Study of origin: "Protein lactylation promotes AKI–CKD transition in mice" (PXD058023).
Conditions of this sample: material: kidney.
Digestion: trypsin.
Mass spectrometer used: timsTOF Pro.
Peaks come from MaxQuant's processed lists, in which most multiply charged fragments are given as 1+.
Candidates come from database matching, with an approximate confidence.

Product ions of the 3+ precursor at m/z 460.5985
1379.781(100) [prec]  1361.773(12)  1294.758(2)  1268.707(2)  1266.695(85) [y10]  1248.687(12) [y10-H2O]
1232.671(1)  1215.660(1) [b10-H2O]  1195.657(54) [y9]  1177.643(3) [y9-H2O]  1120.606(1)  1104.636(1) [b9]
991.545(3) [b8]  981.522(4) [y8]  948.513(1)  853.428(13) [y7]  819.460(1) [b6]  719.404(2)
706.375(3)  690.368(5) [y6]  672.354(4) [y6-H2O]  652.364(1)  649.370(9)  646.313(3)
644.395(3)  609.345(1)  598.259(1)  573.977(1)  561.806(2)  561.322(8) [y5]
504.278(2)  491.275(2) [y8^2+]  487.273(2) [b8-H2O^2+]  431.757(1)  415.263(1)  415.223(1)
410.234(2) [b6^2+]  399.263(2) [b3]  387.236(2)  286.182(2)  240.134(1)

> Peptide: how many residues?
11 residues in total.

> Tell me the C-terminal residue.
That is lysine (K).

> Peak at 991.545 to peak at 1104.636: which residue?
The spacing of 113.091 matches leucine or isoleucine (L/I), whose residue mass is 113.084.

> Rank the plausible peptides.
LAK[hydroxyisobutyryl]KYEATLEK [85%]

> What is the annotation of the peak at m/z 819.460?
The peak at m/z 819.460 is b6: the first 6 residues (LAKKYE), charge 1+.

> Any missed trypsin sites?
1, after K4.

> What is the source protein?
Albumin (Alb, P07724), residues 373 to 383.

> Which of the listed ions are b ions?
b3, b6, b8 and b9.